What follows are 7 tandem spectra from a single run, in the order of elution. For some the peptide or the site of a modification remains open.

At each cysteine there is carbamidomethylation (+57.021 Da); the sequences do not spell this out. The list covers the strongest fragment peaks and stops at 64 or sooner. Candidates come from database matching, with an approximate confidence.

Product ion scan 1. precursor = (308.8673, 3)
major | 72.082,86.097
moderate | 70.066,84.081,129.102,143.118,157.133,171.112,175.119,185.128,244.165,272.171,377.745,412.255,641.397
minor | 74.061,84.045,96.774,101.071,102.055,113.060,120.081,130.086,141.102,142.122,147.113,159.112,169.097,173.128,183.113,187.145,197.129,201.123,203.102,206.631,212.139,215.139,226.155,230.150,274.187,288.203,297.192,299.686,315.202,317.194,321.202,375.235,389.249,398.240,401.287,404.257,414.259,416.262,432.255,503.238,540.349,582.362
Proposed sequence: VALTKPAPK 0.99
Modified residues: none
Mass error: -0.4 ppm
Share of listed intensity explained: 83%
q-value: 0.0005
Peak assignments:
immonium V: 72.082
immonium L/I: 86.097
y1-H2O: 129.102
int AL-CO: 157.133
a2: 143.118
y4: 412.255
y2: 244.165
y6: 641.397
immonium P: 70.066
immonium K-NH3: 84.081
y7^2: 377.745
b2: 171.112
int AL: 185.128
int TK: 230.150
y5: 540.349
y2-H2O: 226.155
int LT-H2O: 197.129
y1: 147.113
y1^2: 74.061
int LT: 215.139
y6^2: 321.202
int LT-CO: 187.145
y8-H2O^2: 404.257
y3: 315.202
y3-H2O: 297.192
int TK-H2O: 212.139
y1-NH3: 130.086
int PA-CO: 141.102
int PA: 169.097
y4^2: 206.631
int TKPA: 398.240

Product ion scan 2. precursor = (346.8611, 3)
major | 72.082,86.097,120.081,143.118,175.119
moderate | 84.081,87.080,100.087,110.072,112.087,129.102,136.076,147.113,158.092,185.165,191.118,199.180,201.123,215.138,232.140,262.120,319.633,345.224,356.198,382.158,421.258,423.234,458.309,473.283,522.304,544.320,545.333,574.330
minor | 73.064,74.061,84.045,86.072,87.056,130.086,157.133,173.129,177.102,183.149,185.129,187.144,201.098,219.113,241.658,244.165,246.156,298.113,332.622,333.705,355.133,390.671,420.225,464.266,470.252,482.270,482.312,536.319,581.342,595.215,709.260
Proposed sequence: VDLHALSQR 0.60
Peak assignments:
immonium L/I: 86.097
immonium V: 72.082
y1: 175.119
y6^2: 356.198
immonium H: 110.072
y1-NH3: 158.092
y5: 574.330
immonium R-NH3: 112.087
y8^2: 470.252
immonium Q-NH3: 84.045

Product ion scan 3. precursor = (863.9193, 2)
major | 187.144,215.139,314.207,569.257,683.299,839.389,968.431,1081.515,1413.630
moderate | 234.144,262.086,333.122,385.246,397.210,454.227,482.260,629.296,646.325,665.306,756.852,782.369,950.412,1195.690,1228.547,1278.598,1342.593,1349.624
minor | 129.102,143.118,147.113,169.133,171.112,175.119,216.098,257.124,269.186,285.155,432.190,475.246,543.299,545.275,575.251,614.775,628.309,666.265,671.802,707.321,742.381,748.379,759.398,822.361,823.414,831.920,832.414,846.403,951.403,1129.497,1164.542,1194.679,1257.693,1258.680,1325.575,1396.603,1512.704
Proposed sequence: TLVANM(ox)IEGVNN(deam)GYSK 0.99
Modified residues: oxidation on M6 and deamidation on N12
Mass error: -0.2 ppm
Share of listed intensity explained: 86%
Peak assignments:
b2: 215.139
y9: 968.431
a2: 187.144
y8: 839.389
y6: 683.299
y10: 1081.515
b3: 314.207
y13: 1413.630
y5: 569.257
y4: 454.227
y12: 1342.593
b6-NH3: 629.296
y11: 1228.547
y2: 234.144
int ANM(ox): 333.122
b5-NH3: 482.260
y13-CH4SO: 1349.624
y12-CH4SO: 1278.598
b6: 646.325
y7: 782.369
y9-H2O: 950.412
b4: 385.246
int NM(ox): 262.086
y3: 397.210
y14^2: 756.852
b6-H2O: 628.309
int VANM(ox): 432.190
y14: 1512.704
int VAN: 285.155
p-CH4SO^2: 831.920
y12^2: 671.802
y9-NH3: 951.403
y1-H2O: 129.102
y1: 147.113
y13^2: 707.321
y12-NH3: 1325.575
y8-NH3: 822.361
y13-NH3: 1396.603
int VA-CO: 143.118
b7-NH3: 742.381
y11^2: 614.775
int VA: 171.112

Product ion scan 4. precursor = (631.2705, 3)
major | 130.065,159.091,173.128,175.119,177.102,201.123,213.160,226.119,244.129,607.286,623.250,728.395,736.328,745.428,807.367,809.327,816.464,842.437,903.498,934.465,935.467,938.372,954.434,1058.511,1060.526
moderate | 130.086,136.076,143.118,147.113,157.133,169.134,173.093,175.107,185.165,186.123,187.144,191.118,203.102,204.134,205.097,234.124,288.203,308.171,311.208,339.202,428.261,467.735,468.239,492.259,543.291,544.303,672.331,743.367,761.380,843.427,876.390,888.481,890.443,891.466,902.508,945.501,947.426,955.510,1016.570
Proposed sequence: AHGNENWEFAEN(deam)GLM(ox)R 0.99
Modified residues: deamidation on N12 and oxidation on M15
Mass error: -3.1 ppm
Share of listed intensity explained: 26%
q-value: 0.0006
Peak assignments:
y6: 736.328
b8: 938.372
y5: 607.286
y7: 807.367
immonium W: 159.091
b6: 623.250
b7: 809.327
y8: 954.434
y1: 175.119
y5-CH4SO: 543.291
y6-CH4SO: 672.331
y7-CH4SO: 743.367
y4: 492.259
y4-CH4SO: 428.261

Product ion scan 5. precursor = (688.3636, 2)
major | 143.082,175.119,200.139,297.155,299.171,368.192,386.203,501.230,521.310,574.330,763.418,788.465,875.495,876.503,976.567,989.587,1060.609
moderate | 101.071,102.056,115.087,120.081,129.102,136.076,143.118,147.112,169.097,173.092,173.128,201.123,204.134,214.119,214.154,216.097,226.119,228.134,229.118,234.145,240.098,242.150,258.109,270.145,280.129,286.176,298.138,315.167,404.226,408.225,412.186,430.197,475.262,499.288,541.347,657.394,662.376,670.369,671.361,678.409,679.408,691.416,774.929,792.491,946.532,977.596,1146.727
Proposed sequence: (fo)-ISSNASTIVASAAR 0.40; or IS(fo)SNASTIVASAAR 0.25; or ISS(fo)NASTIVASAAR 0.25
Peak assignments (first sequence):
y9: 875.495
y6: 574.330
b5: 501.230
y1: 175.119
y8: 788.465
y5: 475.262
y10: 946.532
b2: 229.118
b3-H2O: 298.138
y4: 404.226
b4-H2O: 412.186
a2: 201.123
b4: 430.197

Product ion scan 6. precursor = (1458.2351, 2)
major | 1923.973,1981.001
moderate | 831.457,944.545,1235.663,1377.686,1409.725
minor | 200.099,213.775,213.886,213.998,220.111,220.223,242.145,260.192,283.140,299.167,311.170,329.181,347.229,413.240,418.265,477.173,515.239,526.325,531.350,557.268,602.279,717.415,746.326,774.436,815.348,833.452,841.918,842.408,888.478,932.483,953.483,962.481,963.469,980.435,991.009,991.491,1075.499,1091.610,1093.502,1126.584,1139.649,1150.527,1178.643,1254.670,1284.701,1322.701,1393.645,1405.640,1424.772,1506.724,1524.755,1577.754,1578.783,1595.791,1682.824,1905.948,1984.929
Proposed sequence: AAVSADSSGSFIGGGELASLKSFIADGN(deam)KR isolated at M+2 0.85
Modified residues: deamidation on N28
Share of listed intensity explained: 15%
Peak assignments:
y28-NH3^2: 1377.686
y9-NH3: 991.491
b12: 1093.502
b21: 1905.948
b3: 242.145
b6: 515.239
b17: 1506.724
b11: 980.435
b13: 1150.527
b4: 329.181
b16: 1393.645
b21^2: 953.483
b18: 1577.754
b4-H2O: 311.170
b10-H2O: 815.348
b7: 602.279
b12-H2O: 1075.499
b9: 746.326

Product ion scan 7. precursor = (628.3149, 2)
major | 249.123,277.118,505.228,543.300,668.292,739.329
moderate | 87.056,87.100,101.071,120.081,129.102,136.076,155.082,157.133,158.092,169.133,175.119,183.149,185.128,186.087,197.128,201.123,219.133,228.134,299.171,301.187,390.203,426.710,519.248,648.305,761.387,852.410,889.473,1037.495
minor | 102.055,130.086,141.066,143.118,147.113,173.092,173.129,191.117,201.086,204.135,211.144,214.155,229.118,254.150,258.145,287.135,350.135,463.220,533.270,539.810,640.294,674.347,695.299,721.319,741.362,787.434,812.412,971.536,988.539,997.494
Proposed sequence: (+26)-SYLDYAINALS 0.90
Modified residues: an acetaldehyde adduct on the N-terminus
Mass error: +1.6 ppm
Share of listed intensity explained: 47%
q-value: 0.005
Peak assignments:
b6: 739.329
a2: 249.123
b5: 668.292
b4: 505.228
b2: 277.118
immonium N: 87.056
b9: 1037.495
immonium Y: 136.076
int AIN: 299.171
b7: 852.410
y2-H2O: 201.123
y2: 219.133
b3: 390.203
a5: 640.294
int LDYA: 463.220
b6-H2O: 721.319
int DYA: 350.135

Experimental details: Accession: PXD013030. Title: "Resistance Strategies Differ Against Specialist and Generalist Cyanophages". Recorded for this sample: organism: Synechococcus; treatment: cyanophage infection. Cleavage enzyme: trypsin. Peptides were fragmented with HCD and the spectra were recorded on Q Exactive.